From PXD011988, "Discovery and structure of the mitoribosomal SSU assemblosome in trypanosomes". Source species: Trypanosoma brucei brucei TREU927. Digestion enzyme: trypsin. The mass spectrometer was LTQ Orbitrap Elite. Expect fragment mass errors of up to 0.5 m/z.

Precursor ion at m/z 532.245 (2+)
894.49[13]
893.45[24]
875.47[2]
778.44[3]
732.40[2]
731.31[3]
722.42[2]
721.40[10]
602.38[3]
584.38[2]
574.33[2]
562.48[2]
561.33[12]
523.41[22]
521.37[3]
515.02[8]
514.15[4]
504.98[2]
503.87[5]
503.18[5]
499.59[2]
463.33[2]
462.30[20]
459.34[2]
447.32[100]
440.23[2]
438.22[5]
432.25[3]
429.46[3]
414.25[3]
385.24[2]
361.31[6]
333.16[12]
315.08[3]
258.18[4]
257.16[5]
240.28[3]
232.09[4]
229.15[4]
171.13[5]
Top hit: GLN(deam)GC(cam)VETGR
Probability: 99%
Calculated monoisotopic mass: 1062.4764 Da; Matched intensity: 81%; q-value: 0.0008; Protein: Uncharacterized protein (TB927.1.1200, Q4GZ99); Location: 323-332; Species: Trypanosoma brucei; Neutral mass: 1062.475 Da; Order taken from the database: G9-R10
Labelled peaks: {"171.13": "b2", "232.09": "y2", "333.16": "y3", "361.31": "y6^2", "447.32": "y8^2", "462.30": "y4", "463.33": "y4 M+1", "503.18": "b5", "503.87": "y9^2", "523.41": "parent-H2O^2", "561.33": "y5", "562.48": "y5 M+1", "574.33": "a6", "584.38": "b6-H2O", "602.38": "b6", "721.40": "y6", "722.42": "y6 M+1", "731.31": "b7", "778.44": "y7", "875.47": "y8-H2O", "893.45": "y8", "894.49": "y8 M+1"}